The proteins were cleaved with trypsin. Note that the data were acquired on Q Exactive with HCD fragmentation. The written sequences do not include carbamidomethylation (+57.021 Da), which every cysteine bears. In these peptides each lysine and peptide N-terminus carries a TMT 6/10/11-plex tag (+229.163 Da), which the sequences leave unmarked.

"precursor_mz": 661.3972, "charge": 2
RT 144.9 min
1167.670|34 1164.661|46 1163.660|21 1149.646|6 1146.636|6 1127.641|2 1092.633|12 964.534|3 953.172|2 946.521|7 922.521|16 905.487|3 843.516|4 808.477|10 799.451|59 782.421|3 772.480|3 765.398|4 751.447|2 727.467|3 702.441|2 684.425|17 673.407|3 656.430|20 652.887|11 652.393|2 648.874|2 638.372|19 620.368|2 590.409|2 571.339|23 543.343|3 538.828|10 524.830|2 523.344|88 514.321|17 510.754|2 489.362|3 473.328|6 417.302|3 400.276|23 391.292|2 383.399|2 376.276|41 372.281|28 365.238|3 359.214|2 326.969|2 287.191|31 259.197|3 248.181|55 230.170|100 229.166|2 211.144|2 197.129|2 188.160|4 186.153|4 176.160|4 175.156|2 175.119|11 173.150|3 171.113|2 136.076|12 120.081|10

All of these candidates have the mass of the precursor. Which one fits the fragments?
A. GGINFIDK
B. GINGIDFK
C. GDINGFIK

B; GINGIDFK. Counting the matched b and y ions gives 5 for A, 12 for B and 4 for C.

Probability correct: 0.99
Interpreted peaks: F immonium = 120.081 | internal GI = 171.113 | intact tag = 230.170 | a1 = 259.197 | b1 = 287.191 | a2 = 372.281 | y1 = 376.276 | b2 = 400.276 | b3 = 514.321 | y2 = 523.344 | a4 = 543.343 | b4 = 571.339 | y3 = 638.372 | p-H2O^2 = 652.393 | p-NH3^2 = 652.887 | a5 = 656.430 | b5 = 684.425 | b6-NH3 = 782.421 | b6 = 799.451 | y5 = 808.477 | y6-NH3 = 905.487 | y6 = 922.521 | b7 = 946.521